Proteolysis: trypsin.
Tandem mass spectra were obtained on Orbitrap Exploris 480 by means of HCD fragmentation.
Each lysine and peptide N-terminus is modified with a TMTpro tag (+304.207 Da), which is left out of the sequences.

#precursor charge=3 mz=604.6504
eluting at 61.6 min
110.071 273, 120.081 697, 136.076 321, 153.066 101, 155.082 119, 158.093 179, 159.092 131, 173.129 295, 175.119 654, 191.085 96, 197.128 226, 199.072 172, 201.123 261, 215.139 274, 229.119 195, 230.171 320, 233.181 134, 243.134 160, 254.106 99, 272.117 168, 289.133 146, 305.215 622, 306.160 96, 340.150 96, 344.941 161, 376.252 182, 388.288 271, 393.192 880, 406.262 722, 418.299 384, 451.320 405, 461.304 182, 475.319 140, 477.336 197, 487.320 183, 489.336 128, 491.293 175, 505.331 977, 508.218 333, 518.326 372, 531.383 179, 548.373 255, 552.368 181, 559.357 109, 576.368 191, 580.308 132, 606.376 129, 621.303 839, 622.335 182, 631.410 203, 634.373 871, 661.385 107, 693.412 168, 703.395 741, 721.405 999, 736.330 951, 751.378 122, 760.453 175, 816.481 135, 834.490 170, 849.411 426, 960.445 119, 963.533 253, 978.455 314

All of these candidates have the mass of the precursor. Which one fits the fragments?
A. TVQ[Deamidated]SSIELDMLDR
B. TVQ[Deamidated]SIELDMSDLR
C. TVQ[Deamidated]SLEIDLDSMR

Answer: C, TVQ[Deamidated]SLEIDLDSMR. b and y ions matched: 5 for A, 11 for B and 14 for C.

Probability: 99%
Marked peaks: {"175.119": "y1", "306.160": "y2", "393.192": "y3", "508.218": "y4", "621.303": "y5", "736.330": "y6", "849.411": "y7", "978.455": "y8", "406.262": "b1", "505.331": "b2", "634.373": "b3", "721.405": "b4", "834.490": "b5", "963.533": "b6", "158.093": "y1-NH3", "289.133": "y2-NH3", "960.445": "y8-H2O", "487.320": "b2-H2O", "703.395": "b4-H2O", "816.481": "b5-H2O", "477.336": "a2", "606.376": "a3", "693.412": "a4", "173.129": "internal-SL-CO", "201.123": "internal-SL", "215.139": "internal-LE-CO", "229.119": "internal-VQ[Deamidated]", "243.134": "internal-LE", "305.215": "whole tag"}